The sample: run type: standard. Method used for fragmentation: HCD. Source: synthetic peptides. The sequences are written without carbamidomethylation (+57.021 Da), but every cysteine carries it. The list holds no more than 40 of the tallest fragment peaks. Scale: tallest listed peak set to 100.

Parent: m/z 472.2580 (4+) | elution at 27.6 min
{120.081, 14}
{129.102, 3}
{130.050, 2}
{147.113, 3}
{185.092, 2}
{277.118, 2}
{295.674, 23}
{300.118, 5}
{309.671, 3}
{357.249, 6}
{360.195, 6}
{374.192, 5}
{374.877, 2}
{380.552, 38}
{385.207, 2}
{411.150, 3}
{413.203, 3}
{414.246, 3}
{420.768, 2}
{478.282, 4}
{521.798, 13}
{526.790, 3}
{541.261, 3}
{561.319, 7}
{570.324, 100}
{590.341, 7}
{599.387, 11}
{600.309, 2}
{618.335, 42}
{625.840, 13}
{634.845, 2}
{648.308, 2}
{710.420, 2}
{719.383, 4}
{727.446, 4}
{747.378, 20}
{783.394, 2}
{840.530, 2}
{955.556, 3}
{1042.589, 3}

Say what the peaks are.
147.113 = y1 | 357.249 = y3 | 599.387 = y6 | 727.446 = y7 | 840.530 = y8 | 420.768 = y8^2 | 955.556 = y9 | 478.282 = y9^2 | 1042.589 = y10 | 521.798 = y10^2 | 570.324 = y11^2 | 380.552 = y11^3 | 634.845 = y12^2 | 414.246 = b4 | 618.335 = b6 | 309.671 = b6^2 | 747.378 = b7 | 374.192 = b7^2 | 129.102 = y1-H2O | 710.420 = y7-NH3 | 561.319 = y11-H2O^2 | 625.840 = y12-H2O^2 | 120.081 = b2-NH3^2 | 590.341 = a6 | 719.383 = a7 | 185.092 = int(PS) | 277.118 = int(FE) | 300.118 = int(PSD) | 413.203 = int(PSDL) | 541.261 = int(PSDLQ)

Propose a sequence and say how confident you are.
VRSAGFEPSDLQGGKPLK (confidence 0.99)